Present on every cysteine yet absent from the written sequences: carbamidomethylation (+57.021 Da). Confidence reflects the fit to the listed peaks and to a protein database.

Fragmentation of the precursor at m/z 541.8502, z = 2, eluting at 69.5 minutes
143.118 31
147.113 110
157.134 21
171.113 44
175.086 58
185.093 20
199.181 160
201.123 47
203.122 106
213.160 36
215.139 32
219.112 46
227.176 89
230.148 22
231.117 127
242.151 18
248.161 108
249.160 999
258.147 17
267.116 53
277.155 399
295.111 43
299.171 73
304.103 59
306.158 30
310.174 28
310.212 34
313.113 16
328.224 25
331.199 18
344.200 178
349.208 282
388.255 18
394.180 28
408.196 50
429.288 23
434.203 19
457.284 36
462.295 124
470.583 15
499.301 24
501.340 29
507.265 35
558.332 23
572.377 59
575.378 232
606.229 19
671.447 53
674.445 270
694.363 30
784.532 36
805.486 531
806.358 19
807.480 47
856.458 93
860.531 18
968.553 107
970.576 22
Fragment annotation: 143.118 [a2], 147.113 [y1], 171.113 [b2], 258.147 [y2-17], 299.171 [b3], 388.255 [y3], 501.340 [y4], 572.377 [y5], 671.447 [y6], 784.532 [y7]
Shortlist:
1. LGQLVALLQK	0.90
Molecular formula: C50H91N13O13
Matched intensity: 9%
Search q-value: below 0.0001
Protein's organism: Bos taurus
Another precursor seems to contribute: LYMVLITTK [z=2] - 248.161 [y2], 277.155 [b2], 349.208 [y3], 408.196 [b3], 462.295 [y4], 507.265 [b4], 575.378 [y5], 674.445 [y6], 805.486 [y7], 968.553 [y8]

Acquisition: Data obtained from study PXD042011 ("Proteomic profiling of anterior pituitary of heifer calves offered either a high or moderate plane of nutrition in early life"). The sample comes from Bos taurus. Experimental condition: material: anterior pituitary; time: 21 weeks of age. Protease used: trypsin. Run on Q Exactive HF, fragmented with HCD.